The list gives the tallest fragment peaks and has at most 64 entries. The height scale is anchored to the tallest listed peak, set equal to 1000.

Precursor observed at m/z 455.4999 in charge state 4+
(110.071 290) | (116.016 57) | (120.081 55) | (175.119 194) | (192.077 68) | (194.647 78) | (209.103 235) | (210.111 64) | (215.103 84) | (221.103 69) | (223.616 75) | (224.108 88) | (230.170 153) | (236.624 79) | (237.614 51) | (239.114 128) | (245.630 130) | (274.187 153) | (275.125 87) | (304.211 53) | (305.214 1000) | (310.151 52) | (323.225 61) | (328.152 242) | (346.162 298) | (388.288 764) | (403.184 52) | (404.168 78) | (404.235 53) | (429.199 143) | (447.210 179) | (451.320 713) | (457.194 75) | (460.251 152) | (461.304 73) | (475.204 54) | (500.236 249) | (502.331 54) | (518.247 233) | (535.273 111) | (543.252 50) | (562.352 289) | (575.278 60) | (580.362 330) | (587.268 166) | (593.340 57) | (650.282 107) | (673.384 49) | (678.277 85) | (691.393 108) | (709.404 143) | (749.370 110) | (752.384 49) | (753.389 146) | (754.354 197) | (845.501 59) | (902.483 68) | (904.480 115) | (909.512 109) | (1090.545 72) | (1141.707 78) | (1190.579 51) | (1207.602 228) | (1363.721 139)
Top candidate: AHHTAC[Carbamidomethyl]K[TMTpro]EEK[TMTpro] (99%)
Modifications: carbamidomethylation on C6, a TMTpro tag on K7 and a TMTpro tag on K10; Monoisotopic mass: 1817.9703 Da; Error: +0.1 ppm; Intensity explained: 51%; Protein match: Protein kinase C and casein kinase substrate in neurons protein 2 (Pacsin2, Q9WVE8); Protein positions: 158-167; Species: Mus musculus; Stretches of unproven order: A1-H2
Annotated peaks:
* 110.07 = imm(H)
* 209.10 = b2
* 215.10 = b4-H2O^2
* 224.11 = b4^2
* 305.21 = whole tag
* 310.15 = int(HTA)
* 328.15 = b3-H2O
* 346.16 = b3
* 429.20 = b4-H2O
* 447.21 = b4
* 451.32 = y1
* 500.24 = b5-H2O
* 518.25 = b5
* 562.35 = y2-H2O
* 580.36 = y2
* 650.28 = a6
* 678.28 = b6
* 691.39 = y3-H2O
* 709.40 = y3
* 1141.71 = y4

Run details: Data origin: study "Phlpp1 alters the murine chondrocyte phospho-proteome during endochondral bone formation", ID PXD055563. Species sampled: Mus musculus. The sample was digested using trypsin. Mass spectrometer: Orbitrap Fusion Lumos.